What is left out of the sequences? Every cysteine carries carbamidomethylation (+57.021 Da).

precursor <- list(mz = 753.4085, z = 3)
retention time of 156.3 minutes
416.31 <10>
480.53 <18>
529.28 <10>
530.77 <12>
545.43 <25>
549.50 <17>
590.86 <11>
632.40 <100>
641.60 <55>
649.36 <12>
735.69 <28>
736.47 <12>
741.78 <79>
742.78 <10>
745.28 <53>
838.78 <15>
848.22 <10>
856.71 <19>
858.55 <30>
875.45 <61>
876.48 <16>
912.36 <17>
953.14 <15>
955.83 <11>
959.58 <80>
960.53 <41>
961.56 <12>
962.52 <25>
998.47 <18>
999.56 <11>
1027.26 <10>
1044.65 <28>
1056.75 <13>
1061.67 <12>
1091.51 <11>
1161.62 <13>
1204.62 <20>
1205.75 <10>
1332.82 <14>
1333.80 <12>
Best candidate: GIGN[Deamidated]GFPLAAVVTTPEIALSMAK (0.80); or something else (0.20)
Peak annotations: 480.53 is y9^2, 529.28 is b6-H2O, 530.77 is y10^2, 549.50 is b12^2 or y5, 590.86 is b13-H2O^2, 641.60 is b14-H2O^2, 856.71 is y17^2, 912.36 is b19^2, 955.83 is b20^2, 959.58 is y9, 960.53 is y9 M+1, 998.47 is b11, 999.56 is b11 M+1, 1044.65 is y21^2, 1056.75 is b22^2, 1161.62 is y11

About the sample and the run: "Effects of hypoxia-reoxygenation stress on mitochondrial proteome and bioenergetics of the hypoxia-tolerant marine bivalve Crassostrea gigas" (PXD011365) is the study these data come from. Taxon: Magallana gigas. Sample conditions: material: gill mitochondria; extract: phosphoprotein-enriched mitochondrial proteins. The protease used was trypsin. Dissociation method: CID. Fragments were measured at unit resolution, so match them within 0.5 m/z.